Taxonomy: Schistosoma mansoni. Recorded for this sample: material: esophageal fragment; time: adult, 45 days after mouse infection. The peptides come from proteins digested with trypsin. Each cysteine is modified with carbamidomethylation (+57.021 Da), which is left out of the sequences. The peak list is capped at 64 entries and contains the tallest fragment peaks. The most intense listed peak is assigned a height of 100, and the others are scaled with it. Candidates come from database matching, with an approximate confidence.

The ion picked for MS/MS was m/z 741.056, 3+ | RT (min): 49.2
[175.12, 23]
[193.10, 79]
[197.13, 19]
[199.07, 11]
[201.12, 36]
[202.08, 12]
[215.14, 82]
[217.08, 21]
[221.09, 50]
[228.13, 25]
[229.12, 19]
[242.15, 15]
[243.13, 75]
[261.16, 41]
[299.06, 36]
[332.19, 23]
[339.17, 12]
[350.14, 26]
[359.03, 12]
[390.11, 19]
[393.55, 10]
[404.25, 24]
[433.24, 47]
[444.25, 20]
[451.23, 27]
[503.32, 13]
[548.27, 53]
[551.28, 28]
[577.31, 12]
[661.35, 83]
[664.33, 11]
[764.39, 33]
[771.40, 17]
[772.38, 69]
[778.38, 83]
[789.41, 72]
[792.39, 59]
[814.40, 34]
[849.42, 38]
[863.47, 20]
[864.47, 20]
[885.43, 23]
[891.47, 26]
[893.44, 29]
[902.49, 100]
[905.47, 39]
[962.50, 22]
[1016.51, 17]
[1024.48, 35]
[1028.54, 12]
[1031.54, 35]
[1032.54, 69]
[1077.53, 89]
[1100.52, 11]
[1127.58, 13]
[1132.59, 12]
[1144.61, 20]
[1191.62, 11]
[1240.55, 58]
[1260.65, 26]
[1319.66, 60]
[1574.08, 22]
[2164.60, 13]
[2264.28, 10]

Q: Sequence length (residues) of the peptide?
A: Length: 19 residues.

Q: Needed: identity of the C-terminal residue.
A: It is lysine (K).

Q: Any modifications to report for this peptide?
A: No.

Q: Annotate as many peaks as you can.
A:
internal ES-H2O: 199.07
internal DL-CO: 201.12
internal SN: 202.08
internal LE-CO: 215.14
internal ES: 217.08
internal NI: 228.13
internal DL: 229.12
internal IQ: 242.15
internal LE: 243.13
y2: 261.16
y3: 332.19
y4: 433.24
y5: 548.27
b4: 577.31
y6: 661.35
b5: 664.33
y7-H2O: 771.40
y7-NH3: 772.38
b6: 778.38
y7: 789.41
a7: 863.47
a7 isotope: 864.47
b7: 891.47
y8: 902.49
b8: 962.50
y9: 1031.54
b9: 1077.53
y10: 1144.61
b11: 1319.66

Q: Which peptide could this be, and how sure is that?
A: KRYESNIADLEIQLDTANK
How sure: 99%

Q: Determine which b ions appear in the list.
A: b4, b5, b6, b7, b8, b9 and b11.